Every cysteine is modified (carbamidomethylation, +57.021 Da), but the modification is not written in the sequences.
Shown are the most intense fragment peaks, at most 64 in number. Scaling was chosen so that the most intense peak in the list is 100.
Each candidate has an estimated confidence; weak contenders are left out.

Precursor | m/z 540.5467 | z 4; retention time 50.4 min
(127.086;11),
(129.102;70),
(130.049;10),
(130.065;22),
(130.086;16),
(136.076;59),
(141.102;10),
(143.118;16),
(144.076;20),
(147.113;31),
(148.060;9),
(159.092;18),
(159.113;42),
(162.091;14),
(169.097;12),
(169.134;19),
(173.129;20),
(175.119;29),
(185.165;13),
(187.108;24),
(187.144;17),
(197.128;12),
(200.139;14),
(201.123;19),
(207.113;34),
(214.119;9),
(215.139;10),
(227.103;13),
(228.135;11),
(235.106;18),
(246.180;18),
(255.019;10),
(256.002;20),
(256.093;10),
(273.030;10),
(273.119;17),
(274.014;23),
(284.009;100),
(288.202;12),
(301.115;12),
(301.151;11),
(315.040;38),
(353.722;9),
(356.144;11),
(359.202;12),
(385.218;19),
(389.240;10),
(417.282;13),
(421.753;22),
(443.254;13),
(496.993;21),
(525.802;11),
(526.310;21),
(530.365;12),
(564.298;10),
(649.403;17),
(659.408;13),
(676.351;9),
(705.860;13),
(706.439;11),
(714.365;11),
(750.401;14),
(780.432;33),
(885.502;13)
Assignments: y1 147.113; y2 246.180; y3 417.282; y4 530.365; y5 659.408; y7 885.502; y7++ 443.254; b2 235.106; y1-H2O 129.102; y1-NH3 130.086; a2 207.113
Ranked matches:
- FSVNLDVKHFSPEELK(carb)VK	0.40
- other	0.60

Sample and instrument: The sample material stems from Homo sapiens. The study quantifies dehydroalanine and dehydrobutyrine modifications on human lens proteins as a function of donor age and age-related nuclear cataract. Lenses from donors of different age groups, with or without cataract, were dissected into regions and fractionated by solubility before label-free proteomics. Recorded for this sample: material: lens fiber cells; extract: urea-insoluble fraction; lens region: outer nucleus. The digestion used trypsin. For these measurements the instrument was Q Exactive and fragmentation was done by HCD.